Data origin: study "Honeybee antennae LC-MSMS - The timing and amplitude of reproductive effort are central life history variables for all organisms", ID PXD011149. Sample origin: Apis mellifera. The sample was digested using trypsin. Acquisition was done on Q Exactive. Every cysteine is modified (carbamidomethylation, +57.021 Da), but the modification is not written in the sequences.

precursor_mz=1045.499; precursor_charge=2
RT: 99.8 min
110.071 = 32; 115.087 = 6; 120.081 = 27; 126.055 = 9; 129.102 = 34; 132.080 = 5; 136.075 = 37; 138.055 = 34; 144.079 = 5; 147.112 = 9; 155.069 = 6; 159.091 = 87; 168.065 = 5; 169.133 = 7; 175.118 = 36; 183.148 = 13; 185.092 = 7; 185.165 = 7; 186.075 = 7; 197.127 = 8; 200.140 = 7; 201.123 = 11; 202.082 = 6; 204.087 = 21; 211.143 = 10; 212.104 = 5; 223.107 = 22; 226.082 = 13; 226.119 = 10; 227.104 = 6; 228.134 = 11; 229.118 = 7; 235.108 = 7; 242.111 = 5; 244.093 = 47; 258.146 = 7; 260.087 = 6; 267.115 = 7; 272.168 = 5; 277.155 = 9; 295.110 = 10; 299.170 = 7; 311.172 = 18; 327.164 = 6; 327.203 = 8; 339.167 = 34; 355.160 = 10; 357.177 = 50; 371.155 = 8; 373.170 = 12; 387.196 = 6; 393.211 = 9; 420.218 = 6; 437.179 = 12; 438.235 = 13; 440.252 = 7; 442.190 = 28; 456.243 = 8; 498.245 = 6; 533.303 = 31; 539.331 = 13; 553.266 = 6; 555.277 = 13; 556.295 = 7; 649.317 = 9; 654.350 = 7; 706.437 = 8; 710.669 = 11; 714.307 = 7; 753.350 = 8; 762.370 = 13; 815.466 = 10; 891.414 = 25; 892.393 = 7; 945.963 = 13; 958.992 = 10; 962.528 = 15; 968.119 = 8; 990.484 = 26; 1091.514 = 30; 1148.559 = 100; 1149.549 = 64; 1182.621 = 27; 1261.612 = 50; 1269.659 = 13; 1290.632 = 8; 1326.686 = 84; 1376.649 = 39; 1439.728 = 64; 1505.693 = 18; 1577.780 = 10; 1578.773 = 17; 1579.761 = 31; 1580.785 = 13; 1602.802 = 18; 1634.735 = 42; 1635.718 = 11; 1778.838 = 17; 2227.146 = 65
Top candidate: ENLVEEDIGTVENDLSASR
Chance of being right: 99%
Bond coverage: 13 of 18 | From protein: Heat shock protein 83 (412150, A0A7M7R608) | Position in protein: 21-39 | Protein's organism: Apis mellifera | Residues whose order the peaks leave open: E1-N2, D7-I8, N13-D14, S16-S18
Peak identities: 175.118 [y1], 226.082 [b2-18], 244.093 [b2], 258.146 [internal GTV], 327.203 [internal NLV], 339.167 [b3-18], 357.177 [b3], 420.218 [y4], 438.235 [b4-18], 456.243 [b4], 533.303 [y5], 753.350 [y14^2+], 762.370 [y7], 891.414 [y8], 990.484 [y9], 1091.514 [y10], 1148.559 [y11], 1376.649 [y13], 1505.693 [y14], 1634.735 [y15]